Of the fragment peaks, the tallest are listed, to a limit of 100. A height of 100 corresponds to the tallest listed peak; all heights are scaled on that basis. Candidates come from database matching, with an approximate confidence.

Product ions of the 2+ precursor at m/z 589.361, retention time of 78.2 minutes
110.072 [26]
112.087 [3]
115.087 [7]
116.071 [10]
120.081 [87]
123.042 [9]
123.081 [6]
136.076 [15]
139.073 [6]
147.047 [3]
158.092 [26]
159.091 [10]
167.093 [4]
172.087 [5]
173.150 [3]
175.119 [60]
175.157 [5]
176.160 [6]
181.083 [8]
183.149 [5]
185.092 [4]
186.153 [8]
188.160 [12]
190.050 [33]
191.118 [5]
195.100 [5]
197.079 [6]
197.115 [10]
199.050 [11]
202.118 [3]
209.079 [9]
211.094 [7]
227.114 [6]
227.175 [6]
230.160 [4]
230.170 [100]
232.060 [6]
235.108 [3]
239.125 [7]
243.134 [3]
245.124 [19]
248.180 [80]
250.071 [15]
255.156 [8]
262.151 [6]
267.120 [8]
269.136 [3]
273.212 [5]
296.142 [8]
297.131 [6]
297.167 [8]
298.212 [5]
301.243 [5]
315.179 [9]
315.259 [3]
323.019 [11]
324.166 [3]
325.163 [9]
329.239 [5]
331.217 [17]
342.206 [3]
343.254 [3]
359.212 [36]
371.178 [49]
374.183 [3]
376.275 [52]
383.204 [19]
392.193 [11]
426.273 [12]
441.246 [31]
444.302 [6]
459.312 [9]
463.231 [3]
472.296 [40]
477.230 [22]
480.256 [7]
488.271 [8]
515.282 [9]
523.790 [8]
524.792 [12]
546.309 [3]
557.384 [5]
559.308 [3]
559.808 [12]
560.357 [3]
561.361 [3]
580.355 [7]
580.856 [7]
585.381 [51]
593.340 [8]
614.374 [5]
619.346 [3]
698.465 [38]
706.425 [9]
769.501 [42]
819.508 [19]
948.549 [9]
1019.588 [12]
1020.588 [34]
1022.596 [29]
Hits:
1) [TMT6plex]-ELLLAFSR (prob. 99%)
Modified residues: a TMT 6/10/11-plex tag on the N-terminus
Elemental formula: C52[13C]4H93N12[15N]O14
Share of listed intensity explained: 43%
Bonds covered: 7 of 7
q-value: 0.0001
Source protein: Abnormal spindle-like microcephaly-associated protein homolog (Aspm, Q8CJ27)
Residues: 892-899
Taxon: Mus musculus
Labelled peaks: y1 +R = 175.119; y2 +S = 262.151; y4 +AF = 480.256; y5 +L = 593.340; y6 +L = 706.425; y7 +L = 819.508; b1 +[TMT6plex]-E = 359.212; b2 +L = 472.296; b3 +L = 585.381; b4 +L = 698.465; b5 +A = 769.501; y1-NH3 = 158.092; y2-NH3 = 245.124; y3-NH3 = 392.193; y4-NH3 = 463.231; a1 = 331.217; a2 = 444.302; a3 = 557.384; p-H2O(2+) = 580.355; int. LLA = 298.212; immonium R-NH3 = 112.087; immonium F = 120.081; tag ion = 230.170; p-H2O(2+) iso1 = 580.856

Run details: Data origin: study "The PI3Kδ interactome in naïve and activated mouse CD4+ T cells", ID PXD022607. Organism of origin: Mus musculus. Streptavidin pull-down of p110δ-AviTag or control from lysates; in-gel trypsin digestion; TMT10plex labelling; high-pH reversed-phase fractionation; nLC-MS/MS on Q Exactive Plus with HCD. The sample: material: CD4+ T cell blasts; extract: streptavidin affinity purification; mixed: p110δ-AviTag vs control pull-down, unstimulated vs TCR-stimulated. Cleaved with trypsin. How were the spectra acquired? On Q Exactive Plus, using HCD.